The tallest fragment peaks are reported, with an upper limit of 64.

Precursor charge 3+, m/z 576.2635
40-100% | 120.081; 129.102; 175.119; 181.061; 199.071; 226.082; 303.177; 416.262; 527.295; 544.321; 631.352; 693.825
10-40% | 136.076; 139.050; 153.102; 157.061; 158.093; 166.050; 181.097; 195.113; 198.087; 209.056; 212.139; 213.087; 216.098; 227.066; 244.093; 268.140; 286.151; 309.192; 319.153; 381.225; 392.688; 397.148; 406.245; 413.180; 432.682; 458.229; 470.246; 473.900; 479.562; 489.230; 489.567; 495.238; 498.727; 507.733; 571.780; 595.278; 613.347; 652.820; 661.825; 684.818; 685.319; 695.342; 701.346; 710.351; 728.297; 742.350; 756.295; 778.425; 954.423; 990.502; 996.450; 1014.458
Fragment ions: 175.119 y(1), 303.177 y(2), 416.262 y(3), 544.321 y(4), 631.352 y(5), 778.425 y(6), 1014.458 y(8), 507.733 y(8)^2, 571.780 y(9)^2, 693.825 y(11)^2, 742.350 y(12)^2, 495.238 y(12)^3, 244.093 b(2), 158.093 y(1)-17, 286.151 y(2)-17, 527.295 y(4)-17, 613.347 y(5)-18, 996.450 y(8)-18, 498.727 y(8)-18^2, 661.825 y(11)-64^2, 684.818 y(11)-18^2, 710.351 y(12)-64^2, 226.082 b(2)-18, 227.066 b(2)-17, 216.098 a(2), 195.113 int PP, 470.246 int PPM[+15.9949]K, 756.295 int PM[+15.9949]KPD[+23.9581]F, 120.081 imm. F, 685.319 y(11)-18^2 iso1
Candidate sequences: {"ENPPM[+15.9949]KPDFSQLQR with an aluminium ion in place of three protons (+23.958 Da) (unlocalised)": 0.75, "ENPP[+15.9949]MKPDFSQLQR + an aluminium ion in place of three protons (+23.958 Da) (site open)": 0.15}
Protein match: Histone chaperone ASF1B (ASF1B, Q9NVP2)
Position in protein: 124-137

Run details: The sample material stems from Homo sapiens. Recorded for this sample: strain: HEK293T; material: cells; genotype: overexpression of SFB-tagged ASF1B; treatment: bait: SFB-ASF1B; extract: tandem affinity purification. Protease for the digest: trypsin. Acquired on Q Exactive HF with HCD.